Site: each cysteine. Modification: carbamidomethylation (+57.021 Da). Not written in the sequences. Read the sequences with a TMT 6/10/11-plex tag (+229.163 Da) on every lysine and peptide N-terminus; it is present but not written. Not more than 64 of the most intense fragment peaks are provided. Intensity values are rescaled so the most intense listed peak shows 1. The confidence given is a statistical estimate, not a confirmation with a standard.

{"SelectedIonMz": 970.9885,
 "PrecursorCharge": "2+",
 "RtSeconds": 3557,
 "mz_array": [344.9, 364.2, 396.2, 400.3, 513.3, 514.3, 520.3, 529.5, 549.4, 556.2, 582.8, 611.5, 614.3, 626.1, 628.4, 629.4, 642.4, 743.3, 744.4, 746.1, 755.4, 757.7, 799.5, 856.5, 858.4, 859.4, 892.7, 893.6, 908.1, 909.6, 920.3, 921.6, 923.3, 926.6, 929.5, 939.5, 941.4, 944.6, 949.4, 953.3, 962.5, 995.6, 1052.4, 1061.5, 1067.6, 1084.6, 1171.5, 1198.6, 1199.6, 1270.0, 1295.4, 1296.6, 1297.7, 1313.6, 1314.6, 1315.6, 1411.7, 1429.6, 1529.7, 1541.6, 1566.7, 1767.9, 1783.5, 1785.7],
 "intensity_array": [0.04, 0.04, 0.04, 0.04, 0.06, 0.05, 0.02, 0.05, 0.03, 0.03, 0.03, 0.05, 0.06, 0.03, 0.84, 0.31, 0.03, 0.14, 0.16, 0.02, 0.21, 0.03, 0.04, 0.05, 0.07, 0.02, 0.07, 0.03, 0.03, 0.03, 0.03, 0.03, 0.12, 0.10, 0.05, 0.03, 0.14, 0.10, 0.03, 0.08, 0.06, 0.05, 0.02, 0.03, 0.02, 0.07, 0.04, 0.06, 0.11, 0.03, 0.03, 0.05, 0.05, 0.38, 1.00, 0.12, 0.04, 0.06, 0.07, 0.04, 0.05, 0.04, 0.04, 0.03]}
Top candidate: LGLDPTQEDCVATHR (high)
Mods: only the fixed ones; Formula: C78[13C]4H134N23[15N]O28S; Calculated mass: 1939.9625 Da; Mass error: -0.0 ppm; Bonds covered: 5 of 14; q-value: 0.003; Species: Homo sapiens; Observed mass: 1939.962 Da; Residues the ladder does not order: L1-G2, P5-E8, C10-R15
Peak annotations: y3-NH3 = 396.2 | b2 = 400.3 | b3 = 513.3 | b4 = 628.4 | b4+i = 629.4 | y6 = 743.3 | y7 = 858.4 | y7+i = 859.4 | a7 = 926.6 | y10-NH3 = 1199.6 | y11-NH3 = 1296.6 | y11-NH3+i = 1297.7 | y11 = 1313.6 | y12-NH3 = 1411.7

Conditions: Organism: Homo sapiens. Experimental condition: fraction: 18. For digestion, trypsin was used. Fragmentation by CID; spectra measured on Orbitrap Fusion Lumos. MS2 resolution: low (0.5 m/z tolerance).